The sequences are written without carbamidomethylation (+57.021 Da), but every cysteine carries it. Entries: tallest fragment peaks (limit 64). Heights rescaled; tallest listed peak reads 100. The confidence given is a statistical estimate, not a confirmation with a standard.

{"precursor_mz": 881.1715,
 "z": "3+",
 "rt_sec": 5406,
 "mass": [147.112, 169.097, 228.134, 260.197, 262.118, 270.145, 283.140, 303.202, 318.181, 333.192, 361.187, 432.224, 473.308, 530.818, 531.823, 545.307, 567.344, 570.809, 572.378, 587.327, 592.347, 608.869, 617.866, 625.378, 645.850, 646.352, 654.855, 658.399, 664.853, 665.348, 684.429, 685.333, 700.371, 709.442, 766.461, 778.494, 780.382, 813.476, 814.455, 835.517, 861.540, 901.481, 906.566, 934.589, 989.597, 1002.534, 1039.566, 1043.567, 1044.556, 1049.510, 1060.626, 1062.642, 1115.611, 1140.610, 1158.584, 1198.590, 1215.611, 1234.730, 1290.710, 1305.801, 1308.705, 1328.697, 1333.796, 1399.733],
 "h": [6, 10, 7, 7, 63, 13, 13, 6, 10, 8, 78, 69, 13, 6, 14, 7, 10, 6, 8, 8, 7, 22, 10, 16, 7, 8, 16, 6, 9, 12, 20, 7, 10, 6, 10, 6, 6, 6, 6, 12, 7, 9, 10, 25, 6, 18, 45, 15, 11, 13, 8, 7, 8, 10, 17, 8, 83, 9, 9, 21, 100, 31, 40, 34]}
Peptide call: GVAGALRPLVQATVPATPEQ[Deamidated]PVLDLK (high)
Elemental formula: C119H201N31O36
Precursor error: +2.9 ppm
Explained intensity: 41%
Measured neutral mass: 2640.493 Da
Order not fixed by the main ion series: G1-A3, G4-R7, P8-L9, P15-A16, P18-E19, P21-D24
Fragment ions:
* 147.112 = y(1)
* 228.134 = b(3)
* 260.197 = y(2)
* 270.145 = int(PAT)
* 531.823 = b(11)²⁺
* 567.344 = b(12)²⁺
* 570.809 = y(10)²⁺
* 608.869 = b(13)-H2O²⁺
* 617.866 = b(13)²⁺
* 625.378 = b(7)
* 645.850 = y(12)-H2O²⁺
* 646.352 = y(12)-H2O²⁺ iso1
* 654.855 = y(12)²⁺
* 658.399 = b(14)-H2O²⁺
* 665.348 = int(PEQ[Deamidated]PVL)
* 684.429 = y(6)
* 813.476 = y(7)
* 835.517 = b(9)
* 934.589 = b(10)
* 1039.566 = y(9)
* 1062.642 = b(11)
* 1140.610 = y(10)
* 1234.730 = b(13)
* 1305.801 = a(14)
* 1308.705 = y(12)
* 1333.796 = b(14)

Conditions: Sample origin: Homo sapiens. Sample details: strain: NB4; material: cells; medium: RPMI-1640; method: label-free nanoLC-MS/MS, Q Exactive, Top10 HCD. The protease here was trypsin. Peptide fragmentation: HCD.